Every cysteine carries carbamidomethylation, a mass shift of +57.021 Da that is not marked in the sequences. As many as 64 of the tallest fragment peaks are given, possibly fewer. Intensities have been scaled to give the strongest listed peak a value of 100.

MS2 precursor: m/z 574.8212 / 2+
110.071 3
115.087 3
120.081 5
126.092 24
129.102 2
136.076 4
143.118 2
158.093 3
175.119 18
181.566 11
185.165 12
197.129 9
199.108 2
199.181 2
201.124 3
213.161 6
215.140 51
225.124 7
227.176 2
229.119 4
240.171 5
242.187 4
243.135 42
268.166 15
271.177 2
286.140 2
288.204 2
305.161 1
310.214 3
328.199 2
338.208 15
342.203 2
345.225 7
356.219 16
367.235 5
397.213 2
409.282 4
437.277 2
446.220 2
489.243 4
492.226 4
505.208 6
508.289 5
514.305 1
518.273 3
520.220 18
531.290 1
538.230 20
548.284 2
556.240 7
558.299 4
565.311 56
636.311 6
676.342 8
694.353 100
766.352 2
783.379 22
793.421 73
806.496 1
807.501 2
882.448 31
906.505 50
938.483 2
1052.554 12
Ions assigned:
175.119 → y1
288.204 → y2
345.225 → y3
508.289 → y4
565.311 → y5
694.353 → y6
793.421 → y7
397.213 → y7++
906.505 → y8
243.135 → b2
356.219 → b3
158.093 → y1-NH3
271.177 → y2-NH3
328.199 → y3-NH3
548.284 → y5-NH3
676.342 → y6-H2O
225.124 → b2-H2O
338.208 → b3-H2O
437.277 → b4-H2O
215.140 → a2
185.165 → internal LV-CO
199.181 → internal LL-CO
201.124 → internal VE-CO
213.161 → internal LV
227.176 → internal LL
229.119 → internal VE
286.140 → internal VEG
342.203 → internal LVE
136.076 → Imm-Y
Candidates:
  ELLVEGYGLR, probability 0.99
Modified residues: none
Monoisotopic mass: 1147.6237 Da
Precursor error: +3.6 ppm
Share of listed intensity explained: 67%
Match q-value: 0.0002
Precursor neutral mass: 1147.628 Da
Residues the ladder does not order: E1-L2

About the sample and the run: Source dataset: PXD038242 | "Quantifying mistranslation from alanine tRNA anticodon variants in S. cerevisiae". The sample originates from Saccharomyces cerevisiae. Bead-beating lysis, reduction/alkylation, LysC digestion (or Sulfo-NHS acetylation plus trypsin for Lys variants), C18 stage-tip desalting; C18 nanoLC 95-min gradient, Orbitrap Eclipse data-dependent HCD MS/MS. Conditions of this sample: material: cells; medium: medium lacking leucine and uracil. The peptides result from digestion with trypsin. Instrument = Orbitrap Eclipse; fragmentation = HCD.